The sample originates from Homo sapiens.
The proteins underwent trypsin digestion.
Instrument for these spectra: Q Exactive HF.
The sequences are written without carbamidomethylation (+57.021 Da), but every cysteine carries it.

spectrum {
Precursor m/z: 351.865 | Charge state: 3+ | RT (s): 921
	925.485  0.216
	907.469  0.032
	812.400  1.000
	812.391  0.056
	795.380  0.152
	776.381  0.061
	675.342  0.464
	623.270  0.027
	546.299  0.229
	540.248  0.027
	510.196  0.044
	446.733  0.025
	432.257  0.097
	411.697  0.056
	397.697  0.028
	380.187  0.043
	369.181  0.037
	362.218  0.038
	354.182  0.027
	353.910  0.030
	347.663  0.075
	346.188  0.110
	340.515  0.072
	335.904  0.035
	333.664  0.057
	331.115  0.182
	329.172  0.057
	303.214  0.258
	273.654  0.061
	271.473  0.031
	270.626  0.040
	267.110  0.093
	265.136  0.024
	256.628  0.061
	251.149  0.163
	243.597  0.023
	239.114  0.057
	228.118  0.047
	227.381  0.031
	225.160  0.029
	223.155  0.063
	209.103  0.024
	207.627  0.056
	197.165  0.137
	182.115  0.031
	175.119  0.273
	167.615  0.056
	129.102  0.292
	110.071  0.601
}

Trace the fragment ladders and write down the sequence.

Taking the precursor at m/z 351.865 with its charge of 3+, we get a neutral mass of 1052.573 Da.

Series: y; read from: C-terminus; start: water plus a proton (19.018):
y1 175.119: +156.101 = R
y2 303.214: +128.095 = K
y3 432.257: +129.043 = E
y4 546.299: +114.042 = N
y5 675.342: +129.043 = E
y6 812.400: +137.058 = H
y7 925.485: +113.085 = L/I
Whole peptide (MH+) minus the last y ion: 128.10 = K

The spectrum is assigned to KIHENEKR, calculated mass 1052.573 Da. The mass differences alone cannot distinguish L from I.

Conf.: 0.99
Fragment ions:
* 812.400 = y_6
* 110.071 = Imm-H
* 675.342 = y_5
* 175.119 = y_1
* 303.214 = y_2
* 546.299 = y_4
* 925.485 = y_7
* 251.149 = int IH
* 795.380 = y_6-NH3
* 346.188 = precursor-NH3 3+
* 432.257 = y_3
* 267.110 = int HE
* 223.155 = int IH-CO
* 273.654 = y_4 2+
* 329.172 = y_5-H2O 2+
* 239.114 = int HE-CO
* 207.627 = y_3-H2O 2+
* 510.196 = int HENE
* 362.218 = b_3-NH3
* 907.469 = y_7-H2O
* 271.473 = y_6 3+
* 225.160 = b_2-NH3
* 397.697 = y_6-H2O 2+